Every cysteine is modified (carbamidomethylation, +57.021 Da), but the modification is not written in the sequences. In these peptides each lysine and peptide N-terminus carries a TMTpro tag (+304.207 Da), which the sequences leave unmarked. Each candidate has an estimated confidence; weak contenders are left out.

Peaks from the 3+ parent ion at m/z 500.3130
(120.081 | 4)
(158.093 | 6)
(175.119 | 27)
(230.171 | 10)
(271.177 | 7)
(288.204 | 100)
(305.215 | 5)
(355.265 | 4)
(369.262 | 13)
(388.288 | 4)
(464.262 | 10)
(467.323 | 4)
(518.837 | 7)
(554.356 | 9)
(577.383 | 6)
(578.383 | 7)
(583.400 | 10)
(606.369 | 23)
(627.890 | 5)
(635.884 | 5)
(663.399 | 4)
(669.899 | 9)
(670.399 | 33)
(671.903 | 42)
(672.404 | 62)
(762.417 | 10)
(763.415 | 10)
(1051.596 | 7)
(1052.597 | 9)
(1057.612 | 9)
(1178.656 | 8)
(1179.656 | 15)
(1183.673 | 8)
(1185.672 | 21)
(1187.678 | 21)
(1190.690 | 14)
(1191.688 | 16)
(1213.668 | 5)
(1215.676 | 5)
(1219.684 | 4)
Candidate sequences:
1. KPVYDLR, probability 0.95
Formula: C57[13C]14H117N13[15N]4O17 | Monoisotopic mass: 1497.9164 Da | Neutral mass: 1497.917 Da | Stretches of unproven order: P2-V3, Y4-D5
Annotated peaks: 158.093 y1-NH3, 175.119 y1, 271.177 y2-NH3, 288.204 y2, 305.215 intact tag, 369.262 b1++, 467.323 b3++, 606.369 b5++, 762.417 y6

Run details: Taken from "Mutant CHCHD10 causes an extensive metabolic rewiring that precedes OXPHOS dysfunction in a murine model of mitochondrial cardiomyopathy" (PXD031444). The sample derives from Mus musculus. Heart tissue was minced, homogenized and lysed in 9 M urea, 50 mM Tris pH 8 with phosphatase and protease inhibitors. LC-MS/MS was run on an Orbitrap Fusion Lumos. Recorded for this sample: material: heart. Proteins were subjected to digestion with trypsin. These are HCD spectra acquired on Orbitrap Fusion Lumos.